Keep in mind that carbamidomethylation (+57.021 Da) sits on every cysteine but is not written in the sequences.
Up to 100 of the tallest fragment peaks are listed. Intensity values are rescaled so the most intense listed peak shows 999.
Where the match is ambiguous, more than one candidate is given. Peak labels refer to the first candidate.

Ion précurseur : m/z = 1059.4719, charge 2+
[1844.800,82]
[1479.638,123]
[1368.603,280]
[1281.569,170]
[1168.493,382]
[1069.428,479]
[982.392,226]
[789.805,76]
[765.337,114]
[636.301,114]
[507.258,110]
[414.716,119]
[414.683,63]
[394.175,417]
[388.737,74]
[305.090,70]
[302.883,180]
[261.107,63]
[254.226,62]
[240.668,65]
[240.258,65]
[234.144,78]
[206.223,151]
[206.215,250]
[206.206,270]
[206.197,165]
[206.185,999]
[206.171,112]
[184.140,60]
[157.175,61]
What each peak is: y2 234.144; y3 394.175; y4 507.258; y5 636.301; y6 765.337; y8 982.392; y9 1069.428; y10 1168.493; y11 1281.569; y12 1368.603; y17 1844.800; y13-NH3 1479.638; int. CGS 305.090
Candidates:
#1 LCGSGFQSIVSGCQ[+0.9840]EICSK [secure]
Chemical formula: C86H140N24O32S3; Precursor mass error: +3.1 ppm; Explained intensity: 48%; Cleavages seen: 11 of 18; Observed mass: 2116.929 Da

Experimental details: The specimen is from Mus musculus. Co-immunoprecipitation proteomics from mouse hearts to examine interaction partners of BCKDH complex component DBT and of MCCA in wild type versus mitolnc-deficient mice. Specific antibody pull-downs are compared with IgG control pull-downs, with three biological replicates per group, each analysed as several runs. Sample details: treatment: anti-DBT antibody pull-down. Proteolysis: trypsin. The spectra come from Q Exactive, and fragmentation was by HCD.